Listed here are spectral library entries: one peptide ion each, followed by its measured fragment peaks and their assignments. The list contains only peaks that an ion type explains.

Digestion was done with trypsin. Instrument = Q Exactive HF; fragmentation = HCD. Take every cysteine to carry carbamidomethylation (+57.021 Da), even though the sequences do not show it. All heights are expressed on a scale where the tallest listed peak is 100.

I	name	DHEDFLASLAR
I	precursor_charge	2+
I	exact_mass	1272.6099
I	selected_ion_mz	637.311
|m/z|Height|label|
|-----|-----|-----|
|110.071|43|immonium H|
|120.081|11|immonium F|
|175.118|29|y1|
|225.097|26|a2|
|235.082|15|b2-18|
|253.092|100|b2|
|364.124|9|b3-18|
|382.134|21|b3|
|446.272|10|y4|
|497.160|13|b4|
|517.309|18|y5|
|579.793|6|y10^2|
|630.390|16|y6|
|777.461|33|y7|
|892.487|43|y8|
|1003.513|6|y9-18|
|1021.530|52|y9|
//
ID confidence: almost certain, 99%